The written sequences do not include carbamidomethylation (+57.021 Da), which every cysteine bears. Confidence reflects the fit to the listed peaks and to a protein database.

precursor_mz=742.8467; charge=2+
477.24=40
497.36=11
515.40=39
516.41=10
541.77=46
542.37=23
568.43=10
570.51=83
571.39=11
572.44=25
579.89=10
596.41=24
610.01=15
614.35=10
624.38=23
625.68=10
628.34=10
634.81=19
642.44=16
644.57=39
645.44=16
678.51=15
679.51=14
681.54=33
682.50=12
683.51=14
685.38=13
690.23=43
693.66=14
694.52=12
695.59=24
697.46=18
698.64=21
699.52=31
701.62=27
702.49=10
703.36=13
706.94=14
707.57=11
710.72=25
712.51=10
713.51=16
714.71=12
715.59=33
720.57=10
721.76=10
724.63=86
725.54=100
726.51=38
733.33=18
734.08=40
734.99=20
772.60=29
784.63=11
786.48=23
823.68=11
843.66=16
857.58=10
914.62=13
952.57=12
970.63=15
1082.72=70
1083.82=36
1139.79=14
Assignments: nothing assigned
Interpretation: not identified
Measured neutral mass: 1483.679 Da

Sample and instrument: Sample from Homo sapiens. 100 µg protein extract separated on 10% SDS-PAGE; each lane cut into 22 bands, in-gel trypsin digestion; label-free LC-MS/MS on LTQ or LTQ Orbitrap Velos. Protease used: trypsin. The technique used to fragment the peptides was CID. Expect fragment mass errors of up to 0.5 m/z.